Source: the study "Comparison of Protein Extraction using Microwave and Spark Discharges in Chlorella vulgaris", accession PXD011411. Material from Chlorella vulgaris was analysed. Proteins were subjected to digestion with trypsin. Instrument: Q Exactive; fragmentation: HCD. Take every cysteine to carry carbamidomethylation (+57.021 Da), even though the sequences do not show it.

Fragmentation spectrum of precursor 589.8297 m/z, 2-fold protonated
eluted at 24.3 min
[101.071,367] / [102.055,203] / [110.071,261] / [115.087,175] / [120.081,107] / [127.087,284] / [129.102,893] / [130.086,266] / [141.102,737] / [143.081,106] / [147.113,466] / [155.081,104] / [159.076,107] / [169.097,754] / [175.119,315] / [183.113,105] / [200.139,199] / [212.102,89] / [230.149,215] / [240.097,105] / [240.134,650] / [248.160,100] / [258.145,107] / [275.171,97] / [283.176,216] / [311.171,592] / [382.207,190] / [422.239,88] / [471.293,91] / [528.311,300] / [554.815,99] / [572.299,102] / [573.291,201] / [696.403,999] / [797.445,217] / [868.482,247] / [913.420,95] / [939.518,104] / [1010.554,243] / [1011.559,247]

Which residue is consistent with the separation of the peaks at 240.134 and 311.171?
The separation is 71.037, consistent with alanine (A) at residue mass 71.037.

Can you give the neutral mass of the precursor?
M = (m/z − 1.00728) × 2 = 1177.645 Da.

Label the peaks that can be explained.
147.113 is y1+ +K | 275.171 is y2+ +Q | 471.293 is y4+ +PV | 528.311 is y5+ +G | 696.403 is y7+ +PA | 797.445 is y8+ +T | 868.482 is y9+ +A | 939.518 is y10+ +A | 1010.554 is y11+ +A | 169.097 is b2+ +AP | 240.134 is b3+ +A | 311.171 is b4+ +A | 382.207 is b5+ +A | 129.102 is y1-H2O+ | 130.086 is y1-NH3+ | 258.145 is y2-NH3+ | 141.102 is a2+ | 283.176 is a4+ | 115.087 is AA-CO internal | 127.087 is GP-CO internal | 143.081 is AA internal | 155.081 is GP internal | 422.239 is PAGPV internal | 101.071 is immonium Q | 1011.559 is y11+ isotope

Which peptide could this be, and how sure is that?
APAAATPAGPVQK (prob. 99%)

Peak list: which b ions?
b2, b3, b4 and b5.

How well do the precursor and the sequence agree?
The calculated m/z is 589.8300, so the error is -0.6 ppm.

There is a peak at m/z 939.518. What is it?
That peak, m/z 939.518, is y10+: the last 10 residues (AATPAGPVQK), charge 1+.